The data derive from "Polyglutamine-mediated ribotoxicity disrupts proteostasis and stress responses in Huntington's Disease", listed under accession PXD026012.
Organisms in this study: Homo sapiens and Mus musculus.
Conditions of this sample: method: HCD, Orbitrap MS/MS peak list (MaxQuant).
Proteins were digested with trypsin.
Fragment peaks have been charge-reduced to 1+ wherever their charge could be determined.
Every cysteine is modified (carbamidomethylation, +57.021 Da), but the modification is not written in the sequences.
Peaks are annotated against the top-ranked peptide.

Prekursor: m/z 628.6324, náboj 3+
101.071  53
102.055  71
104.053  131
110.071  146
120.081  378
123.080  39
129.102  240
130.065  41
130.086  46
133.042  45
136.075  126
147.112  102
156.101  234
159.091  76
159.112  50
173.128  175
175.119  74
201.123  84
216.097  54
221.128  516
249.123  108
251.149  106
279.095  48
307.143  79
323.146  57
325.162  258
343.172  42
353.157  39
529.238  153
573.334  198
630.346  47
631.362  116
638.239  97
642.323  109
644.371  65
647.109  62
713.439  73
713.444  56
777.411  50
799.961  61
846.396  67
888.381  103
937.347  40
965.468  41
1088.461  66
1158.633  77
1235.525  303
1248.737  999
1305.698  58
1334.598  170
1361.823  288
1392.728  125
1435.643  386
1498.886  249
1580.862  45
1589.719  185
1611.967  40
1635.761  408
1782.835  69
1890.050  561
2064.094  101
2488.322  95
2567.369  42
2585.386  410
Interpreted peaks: y1 +K = 147.112, y2 +C = 307.143, y5 +SDE = 638.239, y7 +HI = 888.381, y9 +AE = 1088.461, y10 +F = 1235.525, y11 +V = 1334.598, y12 +T = 1435.643, y13 +K[Lactyl] = 1635.761, y14 +F = 1782.835, b2 +TF = 249.123, y1-H2O = 129.102, y1-NH3 = 130.086, a2 = 221.128, Imm-E = 102.055, Imm-H = 110.071, Imm-F = 120.081, Imm-C(cam) = 133.042
Ranked matches:
- TFK[Lactyl]TVFAEHISDECK [75%]
Precursor neutral mass: 1882.875 Da